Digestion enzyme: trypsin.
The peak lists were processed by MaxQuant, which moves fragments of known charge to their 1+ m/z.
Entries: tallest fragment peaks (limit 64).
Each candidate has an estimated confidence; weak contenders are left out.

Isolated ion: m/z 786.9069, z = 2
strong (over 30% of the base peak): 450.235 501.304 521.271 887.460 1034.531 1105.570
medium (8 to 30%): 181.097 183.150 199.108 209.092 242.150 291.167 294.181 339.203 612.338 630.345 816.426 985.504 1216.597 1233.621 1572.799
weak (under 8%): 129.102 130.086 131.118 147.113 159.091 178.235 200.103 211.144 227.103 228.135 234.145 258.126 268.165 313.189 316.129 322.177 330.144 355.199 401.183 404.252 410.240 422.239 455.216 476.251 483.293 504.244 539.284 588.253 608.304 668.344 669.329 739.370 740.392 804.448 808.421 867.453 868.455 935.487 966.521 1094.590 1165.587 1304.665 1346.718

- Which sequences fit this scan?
  EPIQAFAWEPIGSK
Match confidence: 99%

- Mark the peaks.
  y1-H2O+ 129.102
y1-NH3+ 130.086
y1+ 147.113
imm W 159.091
internal-PI-CO 183.150
a2+ 199.108
internal-QA 200.103
b2-H2O+ 209.092
internal-PI 211.144
b2+ 227.103
y2+ 234.145
internal-IQ 242.150
internal-AW 258.126
internal-PIG 268.165
y3+ 291.167
internal-IQA 313.189
internal-WE 316.129
b3-H2O+ 322.177
internal-PIQ 339.203
internal-PIGS 355.199
y4+ 404.252
internal-PIQA 410.240
b4-H2O+ 450.235
y5-H2O+ 483.293
y5+ 501.304
b5-H2O+ 521.271
b5+ 539.284
y6-H2O+ 612.338
y6+ 630.345
b6-H2O+ 668.344
b6-NH3+ 669.329
b7-H2O+ 739.370
y7+ 816.426
y8+ 887.460
y9+ 1034.531
y10+ 1105.570
y11-NH3+ 1216.597
y11+ 1233.621
y12+ 1346.718
prec+ 1572.799

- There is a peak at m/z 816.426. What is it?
  Identity of m/z 816.426: y7+ - the last 7 residues (WEPIGSK), charge 1+.